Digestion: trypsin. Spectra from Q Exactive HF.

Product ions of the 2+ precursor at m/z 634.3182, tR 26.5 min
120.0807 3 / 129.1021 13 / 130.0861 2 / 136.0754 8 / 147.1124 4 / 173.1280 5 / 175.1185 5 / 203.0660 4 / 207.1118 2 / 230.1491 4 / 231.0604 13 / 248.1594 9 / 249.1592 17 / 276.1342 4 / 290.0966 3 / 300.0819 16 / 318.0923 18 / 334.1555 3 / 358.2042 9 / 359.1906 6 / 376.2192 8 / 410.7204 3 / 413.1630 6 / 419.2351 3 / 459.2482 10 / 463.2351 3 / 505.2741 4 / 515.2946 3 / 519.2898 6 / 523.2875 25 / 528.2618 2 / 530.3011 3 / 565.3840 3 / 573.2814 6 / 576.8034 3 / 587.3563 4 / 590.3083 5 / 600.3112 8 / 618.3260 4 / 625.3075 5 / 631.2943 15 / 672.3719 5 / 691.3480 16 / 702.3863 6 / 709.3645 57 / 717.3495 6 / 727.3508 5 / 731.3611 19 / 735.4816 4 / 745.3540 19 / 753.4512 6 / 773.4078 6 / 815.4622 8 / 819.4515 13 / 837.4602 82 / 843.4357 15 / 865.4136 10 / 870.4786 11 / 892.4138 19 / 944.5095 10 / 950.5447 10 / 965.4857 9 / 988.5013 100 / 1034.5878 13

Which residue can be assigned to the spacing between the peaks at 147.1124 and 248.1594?
A gap of 101.0470 fits threonine (T), residue mass 101.0477.

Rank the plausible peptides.
1. DDSIKWFQTK 0.99

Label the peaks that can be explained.
837.4602: y6
709.3645: y5
523.2875: y4
892.4138: b7
745.3540: b6
318.0923: b3
691.3480: y5-H2O
300.0819: b3-H2O
231.0604: b2
129.1021: y1-H2O
819.4515: y6-H2O
950.5447: y7
358.2042: y3-H2O
248.1594: y2
376.2192: y3
413.1630: b4-H2O
519.2898: y8++
717.3495: a6
359.1906: y3-NH3
625.3075: precursor-H2O++
590.3083: int KWFQ
505.2741: y4-H2O
147.1124: y1
203.0660: a2
276.1342: int FQ
230.1491: y2-H2O
515.2946: int SIKW
120.0807: imm F
576.8034: y9++
419.2351: y6++
334.1555: int WF
290.0966: a3
410.7204: y6-NH3++
130.0861: y1-NH3

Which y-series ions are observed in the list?
y1, y2, y3, y4, y5, y6, y7, y8 and y9.

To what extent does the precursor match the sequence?
Calculated m/z 634.3195 implies an error of -2.1 ppm.